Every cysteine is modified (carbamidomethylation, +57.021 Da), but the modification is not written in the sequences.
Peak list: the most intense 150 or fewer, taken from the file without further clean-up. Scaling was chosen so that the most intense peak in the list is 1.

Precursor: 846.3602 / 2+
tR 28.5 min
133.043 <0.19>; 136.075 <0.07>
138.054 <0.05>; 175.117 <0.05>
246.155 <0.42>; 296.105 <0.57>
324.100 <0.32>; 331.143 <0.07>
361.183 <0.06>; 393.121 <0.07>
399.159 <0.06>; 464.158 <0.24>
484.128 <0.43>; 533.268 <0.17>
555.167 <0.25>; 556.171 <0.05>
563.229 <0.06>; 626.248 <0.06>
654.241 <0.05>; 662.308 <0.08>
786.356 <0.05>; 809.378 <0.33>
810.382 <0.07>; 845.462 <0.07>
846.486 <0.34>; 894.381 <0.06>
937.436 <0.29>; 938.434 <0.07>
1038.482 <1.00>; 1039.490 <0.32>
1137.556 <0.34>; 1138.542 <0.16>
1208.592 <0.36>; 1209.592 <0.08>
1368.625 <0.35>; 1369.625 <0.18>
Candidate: CYCAVTQFEATDAR (confidence 99%)
Mods: only the fixed ones | Elemental formula: C70H106N20O25S2 | Calculated mass: 1690.7079 Da | Order not fixed by the main ion series: C1-Y2, A10-T11
Matched peaks: 133.043 [a1], 136.075 [Y immonium], 175.117 [y1], 246.155 [y2], 296.105 [a2], 324.100 [b2], 331.143 [int CAV], 361.183 [y3], 484.128 [b3], 533.268 [y5], 555.167 [b4], 556.171 [b4 13C], 654.241 [b5], 662.308 [y6], 809.378 [y7], 810.382 [y7 13C], 937.436 [y8], 938.434 [y8 13C], 1038.482 [y9], 1039.490 [y9 13C], 1137.556 [y10], 1208.592 [y11], 1209.592 [y11 13C], 1368.625 [y12], 1369.625 [y12 13C]

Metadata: Salivary glands of four mature females per species dissected, sonicated in extraction buffer, centrifuged; reduced, alkylated, 2D Clean-Up Kit, in-solution trypsin digestion; nanoLC-ESI Q Exactive Plus, positive mode. Experimental condition: material: salivary glands (mature females); extract: soluble protein, trypsin digest. Digest: trypsin. The measurements were made on Q Exactive Plus.